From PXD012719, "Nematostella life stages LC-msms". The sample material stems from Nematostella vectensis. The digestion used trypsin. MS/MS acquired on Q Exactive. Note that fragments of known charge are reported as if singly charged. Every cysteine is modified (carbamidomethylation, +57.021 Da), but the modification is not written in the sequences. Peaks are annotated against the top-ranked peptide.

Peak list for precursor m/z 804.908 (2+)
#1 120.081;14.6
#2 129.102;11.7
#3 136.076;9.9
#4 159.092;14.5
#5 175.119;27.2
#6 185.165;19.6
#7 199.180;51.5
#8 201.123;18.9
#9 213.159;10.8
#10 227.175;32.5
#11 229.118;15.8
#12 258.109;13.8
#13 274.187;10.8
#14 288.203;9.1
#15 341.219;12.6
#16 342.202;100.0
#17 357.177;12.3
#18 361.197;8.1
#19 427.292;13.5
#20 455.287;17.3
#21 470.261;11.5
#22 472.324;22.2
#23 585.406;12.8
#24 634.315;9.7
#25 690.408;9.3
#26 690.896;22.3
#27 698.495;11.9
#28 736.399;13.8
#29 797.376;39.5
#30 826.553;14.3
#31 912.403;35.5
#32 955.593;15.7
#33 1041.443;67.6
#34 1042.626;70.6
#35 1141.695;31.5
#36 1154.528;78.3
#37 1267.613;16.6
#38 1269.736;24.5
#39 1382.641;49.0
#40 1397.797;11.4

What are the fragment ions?
| m/z | ion |
|---|---|
| 342.202 | b(3) |
| 1154.528 | y(8) |
| 1041.443 | y(7) |
| 199.180 | a(2) |
| 1382.641 | y(10) |
| 797.376 | y(5) |
| 912.403 | y(6) |
| 227.175 | b(2) |
| 175.119 | y(1) |
| 201.123 | internal LD-CO |
| 455.287 | b(4) |
| 1267.613 | y(9) |
| 229.118 | internal LD |
| 159.092 | Imm-W |
| 427.292 | a(4) |
| 136.076 | Imm-Y |
| 634.315 | y(4) |
| 361.197 | y(2) |

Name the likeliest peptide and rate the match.
* LLDILEDYCLWR [99%]